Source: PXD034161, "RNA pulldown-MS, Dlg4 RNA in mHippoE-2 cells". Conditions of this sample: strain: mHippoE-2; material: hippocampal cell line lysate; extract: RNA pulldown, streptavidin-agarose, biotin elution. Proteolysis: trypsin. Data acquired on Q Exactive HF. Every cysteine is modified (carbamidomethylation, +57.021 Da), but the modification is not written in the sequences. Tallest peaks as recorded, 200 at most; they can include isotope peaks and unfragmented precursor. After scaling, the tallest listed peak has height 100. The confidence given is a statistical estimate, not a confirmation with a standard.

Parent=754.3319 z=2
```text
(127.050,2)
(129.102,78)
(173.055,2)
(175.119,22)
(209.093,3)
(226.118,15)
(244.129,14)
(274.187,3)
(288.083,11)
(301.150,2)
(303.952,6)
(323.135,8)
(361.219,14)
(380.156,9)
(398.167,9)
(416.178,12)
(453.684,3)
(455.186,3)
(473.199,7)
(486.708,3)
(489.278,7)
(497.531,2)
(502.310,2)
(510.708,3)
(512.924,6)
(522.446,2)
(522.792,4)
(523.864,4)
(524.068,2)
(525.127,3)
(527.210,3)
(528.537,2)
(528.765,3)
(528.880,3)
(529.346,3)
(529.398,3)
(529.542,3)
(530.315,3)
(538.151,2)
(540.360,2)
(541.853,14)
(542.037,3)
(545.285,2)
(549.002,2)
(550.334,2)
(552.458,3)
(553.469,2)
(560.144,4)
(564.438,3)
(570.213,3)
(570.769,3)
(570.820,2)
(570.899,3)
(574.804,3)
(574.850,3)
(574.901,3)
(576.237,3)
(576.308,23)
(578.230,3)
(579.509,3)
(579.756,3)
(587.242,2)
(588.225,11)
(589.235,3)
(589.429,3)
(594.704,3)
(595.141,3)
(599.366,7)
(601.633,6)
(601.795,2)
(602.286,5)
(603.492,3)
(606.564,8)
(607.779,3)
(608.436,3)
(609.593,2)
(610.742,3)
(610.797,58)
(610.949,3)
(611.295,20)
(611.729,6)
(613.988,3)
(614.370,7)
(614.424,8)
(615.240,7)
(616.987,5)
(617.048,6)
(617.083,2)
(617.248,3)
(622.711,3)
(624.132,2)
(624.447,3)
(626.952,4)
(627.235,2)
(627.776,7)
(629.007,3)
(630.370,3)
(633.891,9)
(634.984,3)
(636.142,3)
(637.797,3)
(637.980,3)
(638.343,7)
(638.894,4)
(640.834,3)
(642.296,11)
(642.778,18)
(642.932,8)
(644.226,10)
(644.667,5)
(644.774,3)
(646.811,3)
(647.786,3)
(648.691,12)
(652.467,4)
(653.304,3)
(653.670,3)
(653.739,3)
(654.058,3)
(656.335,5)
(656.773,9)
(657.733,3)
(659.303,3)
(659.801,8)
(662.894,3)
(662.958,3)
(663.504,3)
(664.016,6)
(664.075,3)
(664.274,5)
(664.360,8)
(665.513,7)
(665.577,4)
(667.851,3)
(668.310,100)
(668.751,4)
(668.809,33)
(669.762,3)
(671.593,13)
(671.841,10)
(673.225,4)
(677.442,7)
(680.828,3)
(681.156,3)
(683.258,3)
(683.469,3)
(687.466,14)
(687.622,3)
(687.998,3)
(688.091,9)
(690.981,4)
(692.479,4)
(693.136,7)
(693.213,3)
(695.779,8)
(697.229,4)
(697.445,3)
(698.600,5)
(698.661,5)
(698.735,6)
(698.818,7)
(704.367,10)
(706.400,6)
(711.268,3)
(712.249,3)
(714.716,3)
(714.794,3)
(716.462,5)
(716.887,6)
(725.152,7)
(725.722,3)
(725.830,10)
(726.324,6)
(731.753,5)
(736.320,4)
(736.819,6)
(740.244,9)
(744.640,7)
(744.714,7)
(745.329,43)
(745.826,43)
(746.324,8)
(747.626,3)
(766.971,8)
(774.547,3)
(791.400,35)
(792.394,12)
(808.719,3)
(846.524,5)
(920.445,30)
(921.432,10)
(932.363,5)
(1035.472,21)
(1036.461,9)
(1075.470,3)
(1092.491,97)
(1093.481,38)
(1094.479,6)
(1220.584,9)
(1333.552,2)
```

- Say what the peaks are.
  175.119: y1 +R; 274.187: y2 +V; 361.219: y3 +S; 489.278: y4 +Q; 576.308: y5 +S; 704.367: y6 +Q; 791.400: y7 +S; 920.445: y8 +E; 1035.472: y9 +D; 1092.491: y10 +G; 1220.584: y11 +K; 610.797: y11(2+); 668.310: y12(2+) +D; 725.830: y13(2+) +N(+0.98); 173.055: b2 +GN(+0.98); 288.083: b3 +D; 416.178: b4 +K; 473.199: b5 +G; 588.225: b6 +D; 932.363: b9 +ESQ; 1333.552: b13; 1075.470: y10-17; 601.795: y11-18(2+); 602.286: y11-17(2+); 659.303: y12-18(2+); 659.801: y12-17(2+); 398.167: b4-18; 455.186: b5-18; 570.213: b6-18; 745.329: p-18(2+); 244.129: internal DK; 301.150: internal DKG; 611.295: y11(2+) isotope; 668.809: y12(2+) isotope; 745.826: p-18(2+) isotope; 746.324: p-18(2+) 2nd isotope

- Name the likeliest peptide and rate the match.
  GN(+0.98)DKGDESQSQSVR, secure

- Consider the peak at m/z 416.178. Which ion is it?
  The ion at m/z 416.178 is b4, corresponding to the first 4 residues (GNDK), charge 1+.

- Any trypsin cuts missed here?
  Total missed: 1 (after K4).

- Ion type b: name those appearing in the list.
  b2, b3, b4, b5, b6, b9 and b13.

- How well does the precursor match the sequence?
  Error -3.6 ppm vs. calculated m/z 754.3346.